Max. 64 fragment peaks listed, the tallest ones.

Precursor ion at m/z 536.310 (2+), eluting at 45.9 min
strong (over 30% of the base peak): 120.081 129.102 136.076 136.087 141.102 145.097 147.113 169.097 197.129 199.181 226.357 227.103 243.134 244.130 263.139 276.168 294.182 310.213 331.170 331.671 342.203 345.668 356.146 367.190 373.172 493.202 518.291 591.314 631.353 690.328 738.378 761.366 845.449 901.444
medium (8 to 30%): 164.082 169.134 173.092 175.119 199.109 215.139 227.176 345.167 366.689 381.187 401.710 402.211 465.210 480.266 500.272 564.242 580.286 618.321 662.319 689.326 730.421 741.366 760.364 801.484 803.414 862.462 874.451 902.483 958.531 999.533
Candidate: ILDVLGASQR - fairly confident
Mods: none
Elemental formula: C46H82N14O15
Bonds covered: 5 of 9
Protein match: Rho guanine nucleotide exchange factor 16 (ARHGEF16, Q5VV41)
Location: 332-341
Organism: Homo sapiens
Measured neutral mass: 1070.605 Da
Peaks accounted for: y1 (175.119), y6 (631.353), y7 (730.421), y8 (845.449), y9 (958.531), b2 (227.176), b3 (342.203), a2 (199.181)

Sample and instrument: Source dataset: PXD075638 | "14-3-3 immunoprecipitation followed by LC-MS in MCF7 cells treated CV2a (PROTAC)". This one is from Homo sapiens. Conditions of this sample: strain: MCF7; material: cells; extract: pan-14-3-3 immunoprecipitation. Proteins were proteolysed with trypsin. Spectra were acquired by HCD fragmentation; the instrument was Orbitrap Exploris 480.